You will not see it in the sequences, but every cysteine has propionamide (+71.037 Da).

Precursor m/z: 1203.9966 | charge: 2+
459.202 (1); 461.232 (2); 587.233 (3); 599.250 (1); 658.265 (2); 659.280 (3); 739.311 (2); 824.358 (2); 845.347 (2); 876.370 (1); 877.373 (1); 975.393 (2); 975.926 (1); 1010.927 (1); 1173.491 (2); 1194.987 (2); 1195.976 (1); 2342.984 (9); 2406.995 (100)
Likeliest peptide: DAAEAEAWMGEQELHMM(ox)GQEK
Certainty: uncertain, 50%
Other possibilities: DAAEAEAWMGEQELHM(ox)MGQEK [uncertain, 40%]
Protein match: Spectrin beta chain, non-erythrocytic 2 (SPTBN2, O15020)
Species: Homo sapiens
Annotated peaks for the leading candidate: y4 at 461.232, y6 at 739.311, y7 at 876.370, y17++ at 1010.927, b6 at 587.233, b7 at 658.265, b9 at 975.393, precursor-H2O++ at 1194.987, precursor at 2406.995, y7 isotope at 877.373

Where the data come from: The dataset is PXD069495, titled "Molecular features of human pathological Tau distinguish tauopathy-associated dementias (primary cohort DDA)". Sample origin: Homo sapiens. The sample: material: cerebral cortex; clinical group: chronic traumatic encephalopathy; extract: sarkosyl-insoluble fraction. Cleaved with trypsin. Mass spectrometer used: timsTOF Pro.